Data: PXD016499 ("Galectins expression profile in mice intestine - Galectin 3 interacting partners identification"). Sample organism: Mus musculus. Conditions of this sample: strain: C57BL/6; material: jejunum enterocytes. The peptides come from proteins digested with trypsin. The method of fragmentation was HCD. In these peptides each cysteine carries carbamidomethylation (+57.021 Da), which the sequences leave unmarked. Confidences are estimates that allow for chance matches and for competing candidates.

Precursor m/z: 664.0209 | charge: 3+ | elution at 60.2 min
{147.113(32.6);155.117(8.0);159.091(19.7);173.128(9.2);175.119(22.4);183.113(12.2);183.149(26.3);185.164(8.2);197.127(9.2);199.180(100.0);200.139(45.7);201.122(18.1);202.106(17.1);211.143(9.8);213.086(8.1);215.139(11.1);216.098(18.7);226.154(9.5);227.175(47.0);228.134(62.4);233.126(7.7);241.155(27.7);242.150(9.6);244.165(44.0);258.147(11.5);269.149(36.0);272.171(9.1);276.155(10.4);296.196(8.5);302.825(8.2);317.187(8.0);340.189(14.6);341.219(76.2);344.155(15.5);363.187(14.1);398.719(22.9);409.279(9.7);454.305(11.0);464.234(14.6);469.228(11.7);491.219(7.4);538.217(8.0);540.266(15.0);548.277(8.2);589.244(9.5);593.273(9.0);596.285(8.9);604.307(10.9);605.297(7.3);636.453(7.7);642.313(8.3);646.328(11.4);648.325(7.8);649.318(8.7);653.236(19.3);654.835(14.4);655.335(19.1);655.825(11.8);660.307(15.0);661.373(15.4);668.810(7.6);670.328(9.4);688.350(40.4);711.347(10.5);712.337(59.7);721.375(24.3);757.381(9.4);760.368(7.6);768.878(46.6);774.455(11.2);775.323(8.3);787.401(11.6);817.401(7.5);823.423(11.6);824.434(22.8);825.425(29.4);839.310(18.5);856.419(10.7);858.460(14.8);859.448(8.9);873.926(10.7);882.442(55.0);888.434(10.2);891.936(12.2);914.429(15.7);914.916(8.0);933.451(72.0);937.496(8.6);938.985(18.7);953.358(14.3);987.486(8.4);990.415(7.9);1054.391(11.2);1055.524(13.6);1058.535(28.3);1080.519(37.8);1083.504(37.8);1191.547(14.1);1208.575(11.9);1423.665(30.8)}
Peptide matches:
  ILNLISQQFPDKETSEK (99%)
Precursor error: -0.5 ppm
Bond coverage: 14 of 16
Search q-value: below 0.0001
Protein: Baculoviral IAP repeat-containing protein 1a (Naip1, Q9QWK5)
Protein's organism: Mus musculus
Neutral mass: 1989.041 Da
Residues whose order the peaks leave open: S6-Q7, P10-D11
Annotated peaks:
  199.180 a(2)+
  341.219 b(3)+
  933.451 y(8)+
  228.134 LN internal
  712.337 y(12)++
  882.442 y(15)++
  227.175 b(2)+
  768.878 y(13)++
  200.139 LN-CO internal
  1080.519 y(9)+
  147.113 y(1)+
  1423.665 y(12)+
  825.425 y(14)++
  721.375 y(6)+
  216.098 SQ internal
  938.985 y(16)++
  201.122 IS internal
  344.155 SQQ internal
  660.307 y(11)-NH3++
  464.234 y(4)+
  1191.547 y(10)-NH3+
  363.187 y(3)+
  183.113 IS-H2O internal
  1208.575 y(10)+
  258.147 y(2)-H2O+
  454.305 b(4)+
  873.926 y(15)-NH3++
  276.155 y(2)+
  173.128 IS-CO internal
  593.273 y(5)+
  596.285 y(10)-NH3++
  213.086 PD internal
  760.368 y(13)-NH3++